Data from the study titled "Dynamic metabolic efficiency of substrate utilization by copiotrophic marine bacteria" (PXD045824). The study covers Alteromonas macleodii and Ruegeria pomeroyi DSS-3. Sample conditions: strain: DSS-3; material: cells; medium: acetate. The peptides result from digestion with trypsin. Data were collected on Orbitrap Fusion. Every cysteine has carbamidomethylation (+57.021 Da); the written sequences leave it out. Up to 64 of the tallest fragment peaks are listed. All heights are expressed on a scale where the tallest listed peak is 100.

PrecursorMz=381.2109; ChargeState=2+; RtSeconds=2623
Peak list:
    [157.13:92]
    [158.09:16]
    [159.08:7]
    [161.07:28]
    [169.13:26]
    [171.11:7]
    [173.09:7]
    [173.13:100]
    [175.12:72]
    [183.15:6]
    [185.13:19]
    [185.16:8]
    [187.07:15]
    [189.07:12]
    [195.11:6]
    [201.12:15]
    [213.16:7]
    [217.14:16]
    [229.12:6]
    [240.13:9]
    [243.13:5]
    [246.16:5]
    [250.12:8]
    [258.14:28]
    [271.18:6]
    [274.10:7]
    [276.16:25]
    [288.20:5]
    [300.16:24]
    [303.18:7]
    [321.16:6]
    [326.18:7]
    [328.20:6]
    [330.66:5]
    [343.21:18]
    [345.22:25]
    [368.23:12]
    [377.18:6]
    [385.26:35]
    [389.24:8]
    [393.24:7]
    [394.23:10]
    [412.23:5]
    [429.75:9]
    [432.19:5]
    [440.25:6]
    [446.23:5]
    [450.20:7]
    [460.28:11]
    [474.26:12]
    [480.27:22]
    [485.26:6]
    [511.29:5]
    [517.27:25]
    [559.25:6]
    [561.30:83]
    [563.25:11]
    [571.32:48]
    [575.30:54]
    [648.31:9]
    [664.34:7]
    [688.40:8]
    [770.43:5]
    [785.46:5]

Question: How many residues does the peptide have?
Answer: Residue count: 7.

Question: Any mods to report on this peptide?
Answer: No modification to report.

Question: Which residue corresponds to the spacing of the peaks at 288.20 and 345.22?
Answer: The step is 57.02; glycine (G) has residue mass 57.02 and matches it.

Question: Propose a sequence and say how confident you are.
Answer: SLSEGLR 0.98

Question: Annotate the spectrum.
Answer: y1-NH3 = 158.09, a2 = 173.13, y1 = 175.12, b2 = 201.12, y2-NH3 = 271.18, int(SEG) = 274.10, y2 = 288.20, y3-NH3 = 328.20, y3 = 345.22, y5 = 561.30
Probably co-isolated: ALDAIEK, 2+, precursor 380.22. Ions: b2 = 185.13, y2 = 276.16, b3 = 300.16, y3 = 389.24, y4 = 460.28, y5 = 575.30